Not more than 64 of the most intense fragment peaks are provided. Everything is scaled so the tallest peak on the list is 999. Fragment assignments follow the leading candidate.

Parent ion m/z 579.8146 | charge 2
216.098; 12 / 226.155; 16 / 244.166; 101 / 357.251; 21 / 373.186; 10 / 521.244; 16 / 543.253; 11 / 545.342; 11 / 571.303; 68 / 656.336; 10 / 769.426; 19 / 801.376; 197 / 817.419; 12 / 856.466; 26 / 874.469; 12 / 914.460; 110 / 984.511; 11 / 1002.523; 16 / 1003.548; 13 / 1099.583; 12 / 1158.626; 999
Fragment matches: y3-NH3 at 373.19; b4 at 543.25; precursor-NH3^2+ at 571.30; b5 at 656.34; b6 at 769.43; y7 at 874.47; b8 at 984.51; y8 at 1002.52; precursor at 1158.63
Top candidate: RQEELISQR (confidence 90%)
Elemental formula: C47H83N17O17 | Mass error: -0.5 ppm | Cleavages seen: 6 of 8 | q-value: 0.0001 | Protein: Transcription initiation factor TFIID subunit 8 (TAF8, Q03750) | Residues: 369-377

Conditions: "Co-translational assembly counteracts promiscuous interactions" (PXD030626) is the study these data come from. Sample species: Saccharomyces cerevisiae. The protease used was trypsin. MS used: Orbitrap Fusion Lumos. Multiply charged fragments may be listed at their singly charged m/z, since the data were charge-deconvoluted.